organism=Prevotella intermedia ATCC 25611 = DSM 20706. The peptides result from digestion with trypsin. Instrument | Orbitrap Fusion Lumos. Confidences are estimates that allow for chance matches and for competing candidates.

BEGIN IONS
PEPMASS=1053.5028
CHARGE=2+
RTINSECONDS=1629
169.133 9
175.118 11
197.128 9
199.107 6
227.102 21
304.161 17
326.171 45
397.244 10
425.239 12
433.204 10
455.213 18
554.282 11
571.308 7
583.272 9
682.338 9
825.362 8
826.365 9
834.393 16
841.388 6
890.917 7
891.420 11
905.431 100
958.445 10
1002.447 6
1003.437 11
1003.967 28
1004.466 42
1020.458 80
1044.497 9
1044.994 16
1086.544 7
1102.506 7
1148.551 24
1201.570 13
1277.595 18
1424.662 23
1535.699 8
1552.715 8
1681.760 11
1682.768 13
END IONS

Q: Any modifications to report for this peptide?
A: Yes. To be listed: deamidation on N10.

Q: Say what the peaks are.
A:
ion	m/z
y1 +R	175.118
y2 +E	304.161
y3 +E	433.204
y7	834.393
y8 +A	905.431
y9 +N(deam)	1020.458
y10 +K	1148.551
y11 +E	1277.595
y12 +F	1424.662
y13 +Q	1552.715
y14 +E	1681.760
y14 2+	841.388
y15 2+ +V	890.917
y17 2+ +PE	1003.967
b2 +VP	197.128
b3 +E	326.171
b4 +V	425.239
b5 +E	554.282
b6 +Q	682.338
b8 +FE	958.445
b9 +K	1086.544
b10 +N(deam)	1201.570
y9-H2O	1002.447
y9-NH3	1003.437
y13-NH3	1535.699
a2	169.133
a4	397.244
p-H2O 2+	1044.497
p-NH3 2+	1044.994
int PE-CO	199.107
int PE	227.102
int PEVE	455.213
int PEVEQ	583.272
y15 2+ M+1	891.420
y17 2+ M+1	1004.466
y14 M+1	1682.768

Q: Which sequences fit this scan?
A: VPEVEQFEKN(deam)AGSKEEER (99%)

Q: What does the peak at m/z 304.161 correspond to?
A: Assignment for m/z 304.161: y2, i.e. the last 2 residues (ER), charge 1+.

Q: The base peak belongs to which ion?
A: m/z 905.431 is assigned as y8, that is, the last 8 residues (AGSKEEER), charge 1+.

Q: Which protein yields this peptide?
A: BACON domain-containing protein (CTM59_04120, A0A2M8TMX7), residues 366 to 383 (shared; other genes: 12).

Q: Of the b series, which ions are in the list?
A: b2, b3, b4, b5, b6, b8, b9 and b10.